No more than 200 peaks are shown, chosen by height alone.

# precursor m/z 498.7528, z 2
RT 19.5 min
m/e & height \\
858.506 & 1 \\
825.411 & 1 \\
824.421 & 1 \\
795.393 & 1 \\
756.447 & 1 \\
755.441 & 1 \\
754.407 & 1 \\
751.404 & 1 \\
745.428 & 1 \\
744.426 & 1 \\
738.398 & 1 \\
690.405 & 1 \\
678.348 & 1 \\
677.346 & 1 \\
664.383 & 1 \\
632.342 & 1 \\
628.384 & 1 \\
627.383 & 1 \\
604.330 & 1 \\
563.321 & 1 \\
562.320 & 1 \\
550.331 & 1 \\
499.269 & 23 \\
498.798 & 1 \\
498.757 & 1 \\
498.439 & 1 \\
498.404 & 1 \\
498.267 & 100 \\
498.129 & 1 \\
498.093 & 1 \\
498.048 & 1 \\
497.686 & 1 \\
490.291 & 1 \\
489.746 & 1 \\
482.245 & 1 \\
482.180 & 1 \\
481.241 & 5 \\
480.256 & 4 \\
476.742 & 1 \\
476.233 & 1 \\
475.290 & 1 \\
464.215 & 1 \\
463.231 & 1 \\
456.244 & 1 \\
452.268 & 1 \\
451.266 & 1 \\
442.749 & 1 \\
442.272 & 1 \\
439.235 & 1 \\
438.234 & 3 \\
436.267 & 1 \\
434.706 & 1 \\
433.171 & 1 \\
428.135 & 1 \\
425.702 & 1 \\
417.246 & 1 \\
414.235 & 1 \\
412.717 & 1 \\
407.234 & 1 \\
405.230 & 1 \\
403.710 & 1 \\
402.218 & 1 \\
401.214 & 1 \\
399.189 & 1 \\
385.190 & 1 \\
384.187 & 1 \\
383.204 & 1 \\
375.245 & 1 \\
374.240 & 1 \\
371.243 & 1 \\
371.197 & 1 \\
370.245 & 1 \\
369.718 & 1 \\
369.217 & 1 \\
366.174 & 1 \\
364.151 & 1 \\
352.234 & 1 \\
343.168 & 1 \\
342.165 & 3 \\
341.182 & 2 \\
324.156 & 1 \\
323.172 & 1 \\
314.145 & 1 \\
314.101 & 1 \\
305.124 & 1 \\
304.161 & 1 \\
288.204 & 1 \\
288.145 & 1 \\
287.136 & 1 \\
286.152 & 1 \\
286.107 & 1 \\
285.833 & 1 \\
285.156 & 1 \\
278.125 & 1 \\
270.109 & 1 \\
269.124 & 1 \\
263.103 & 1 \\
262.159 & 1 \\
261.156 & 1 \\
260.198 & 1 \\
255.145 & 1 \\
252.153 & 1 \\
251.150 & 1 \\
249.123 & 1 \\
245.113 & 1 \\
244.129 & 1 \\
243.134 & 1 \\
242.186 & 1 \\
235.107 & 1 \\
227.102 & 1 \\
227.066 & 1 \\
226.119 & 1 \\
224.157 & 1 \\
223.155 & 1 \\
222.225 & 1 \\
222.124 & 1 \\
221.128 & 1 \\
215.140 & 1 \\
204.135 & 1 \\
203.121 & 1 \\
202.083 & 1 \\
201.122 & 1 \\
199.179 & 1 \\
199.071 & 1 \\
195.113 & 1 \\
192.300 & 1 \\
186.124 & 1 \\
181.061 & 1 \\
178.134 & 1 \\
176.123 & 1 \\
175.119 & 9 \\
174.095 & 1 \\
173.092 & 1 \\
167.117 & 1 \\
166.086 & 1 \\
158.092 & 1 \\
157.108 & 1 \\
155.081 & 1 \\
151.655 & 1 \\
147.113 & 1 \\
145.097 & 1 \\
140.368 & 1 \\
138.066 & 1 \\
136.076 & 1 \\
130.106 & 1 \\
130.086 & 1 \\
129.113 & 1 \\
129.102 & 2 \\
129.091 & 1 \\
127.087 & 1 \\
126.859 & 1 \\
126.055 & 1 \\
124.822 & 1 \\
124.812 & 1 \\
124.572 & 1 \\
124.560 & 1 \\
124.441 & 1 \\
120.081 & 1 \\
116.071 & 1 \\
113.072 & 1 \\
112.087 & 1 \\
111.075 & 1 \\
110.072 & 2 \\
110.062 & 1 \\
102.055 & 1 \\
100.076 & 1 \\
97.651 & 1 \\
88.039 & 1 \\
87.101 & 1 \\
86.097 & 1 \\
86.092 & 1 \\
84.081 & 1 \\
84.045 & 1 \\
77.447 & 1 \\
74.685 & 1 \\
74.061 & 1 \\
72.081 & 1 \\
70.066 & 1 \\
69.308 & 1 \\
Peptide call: ATFDSTINK
Chance of being right: 0.90
PTMs: none; Chemical formula: C43H69N11O16; Share of listed intensity explained: 6%; Bonds covered: 8 of 8; Protein: Uncharacterized protein (PSYICH_LOCUS9432, A0A9P0CXP6); Residues: 50-58; Taxon: Psylliodes chrysocephalus; Order not shown by the fragments: none
Matched peaks: 129.102 -> y(1)-H2O, 120.081 -> imm F, 86.097 -> imm L/I, 173.092 -> b(2), 145.097 -> a(2), 261.156 -> y(2), 677.346 -> y(6), 147.113 -> y(1), 824.421 -> y(7), 84.081 -> imm K-NH3, 562.320 -> y(5), 244.129 -> y(2)-NH3, 498.757 -> parent(2+), 130.086 -> y(1)-NH3, 374.240 -> y(3), 463.231 -> y(8)(2+), 475.290 -> y(4), 489.746 -> parent-H2O(2+), 262.159 -> y(2) M+1, 678.348 -> y(6) M+1, 563.321 -> y(5) M+1, 74.061 -> imm T, 375.245 -> y(3) M+1, 155.081 -> b(2)-H2O, 130.106 -> y(1)-H2O M+1, 174.095 -> b(2) M+1, 403.710 -> y(7)-H2O(2+), 88.039 -> imm D, 87.101 -> imm L/I M+1

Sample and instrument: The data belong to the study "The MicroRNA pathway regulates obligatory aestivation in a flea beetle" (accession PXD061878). Material from Psylliodes chrysocephalus was analysed. The sample: material: whole body, adult females (pool of 4). Enzymatic digestion was performed using trypsin. Note that the data were acquired on Q Exactive with HCD fragmentation.